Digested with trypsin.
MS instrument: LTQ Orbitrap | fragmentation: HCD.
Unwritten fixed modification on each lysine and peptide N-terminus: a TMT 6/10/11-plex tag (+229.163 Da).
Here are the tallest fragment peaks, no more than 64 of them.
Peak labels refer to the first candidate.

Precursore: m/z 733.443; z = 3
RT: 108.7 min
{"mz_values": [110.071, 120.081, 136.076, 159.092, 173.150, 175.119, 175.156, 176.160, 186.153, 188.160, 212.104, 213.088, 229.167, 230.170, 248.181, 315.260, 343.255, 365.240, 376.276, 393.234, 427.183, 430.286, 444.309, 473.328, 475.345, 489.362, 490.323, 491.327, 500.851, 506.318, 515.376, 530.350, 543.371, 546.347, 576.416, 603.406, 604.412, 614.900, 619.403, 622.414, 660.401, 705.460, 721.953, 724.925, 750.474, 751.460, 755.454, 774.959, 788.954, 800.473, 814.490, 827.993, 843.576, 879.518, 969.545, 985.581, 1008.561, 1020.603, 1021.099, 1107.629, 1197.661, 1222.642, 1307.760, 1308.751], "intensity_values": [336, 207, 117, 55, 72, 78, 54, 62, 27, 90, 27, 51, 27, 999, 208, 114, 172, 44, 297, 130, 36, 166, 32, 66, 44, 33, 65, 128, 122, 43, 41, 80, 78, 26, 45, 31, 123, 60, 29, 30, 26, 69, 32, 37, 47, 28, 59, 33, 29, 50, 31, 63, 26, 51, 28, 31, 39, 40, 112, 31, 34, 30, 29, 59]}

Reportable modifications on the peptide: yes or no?
Negative.

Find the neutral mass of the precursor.
2197.307 Da [(m/z − 1.00728) × 3].

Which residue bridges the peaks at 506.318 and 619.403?
Subtraction gives 113.085, which matches the residue mass of leucine or isoleucine (L/I) (113.084).

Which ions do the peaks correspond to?
376.276 = y1, 475.345 = y2, 622.414 = y3, 750.474 = y5, 879.518 = y6, 1008.561 = y7, 1107.629 = y8, 393.234 = b1, 506.318 = b2, 619.403 = b3, 546.347 = b5(2+), 660.401 = b7(2+), 724.925 = b8(2+), 788.954 = b10(2+), 365.240 = a1, 120.081 = F immonium, 136.076 = Y immonium, 230.170 = intact tag

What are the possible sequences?
YILDKVEEGAFVK [99%]